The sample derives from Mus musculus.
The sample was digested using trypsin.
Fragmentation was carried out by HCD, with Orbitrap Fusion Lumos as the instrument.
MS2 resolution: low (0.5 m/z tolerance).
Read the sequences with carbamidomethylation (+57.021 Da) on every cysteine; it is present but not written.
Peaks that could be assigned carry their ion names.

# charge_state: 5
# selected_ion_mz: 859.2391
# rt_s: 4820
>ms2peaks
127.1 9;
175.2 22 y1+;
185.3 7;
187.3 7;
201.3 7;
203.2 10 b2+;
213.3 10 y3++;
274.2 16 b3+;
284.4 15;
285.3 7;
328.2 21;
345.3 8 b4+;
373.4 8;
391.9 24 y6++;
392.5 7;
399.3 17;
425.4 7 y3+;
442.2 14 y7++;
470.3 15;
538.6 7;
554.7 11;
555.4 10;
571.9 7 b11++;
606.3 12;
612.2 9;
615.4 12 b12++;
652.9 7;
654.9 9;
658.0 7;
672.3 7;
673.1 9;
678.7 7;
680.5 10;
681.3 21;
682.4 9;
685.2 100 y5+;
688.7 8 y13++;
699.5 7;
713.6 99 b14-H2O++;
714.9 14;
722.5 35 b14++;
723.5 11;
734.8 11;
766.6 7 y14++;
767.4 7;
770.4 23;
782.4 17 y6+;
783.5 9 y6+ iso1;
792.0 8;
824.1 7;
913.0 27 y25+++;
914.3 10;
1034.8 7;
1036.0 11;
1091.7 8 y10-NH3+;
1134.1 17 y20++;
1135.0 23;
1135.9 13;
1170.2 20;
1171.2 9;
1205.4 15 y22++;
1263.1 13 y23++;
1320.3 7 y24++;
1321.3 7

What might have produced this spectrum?
AMAALTDHPYASLTLPDDAASDCLFLRPGLPGATPFLLHR (confidence 99%)

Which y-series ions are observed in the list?
y1, y3, y5, y6, y7, y13, y14, y20, y22, y23, y24 and y25.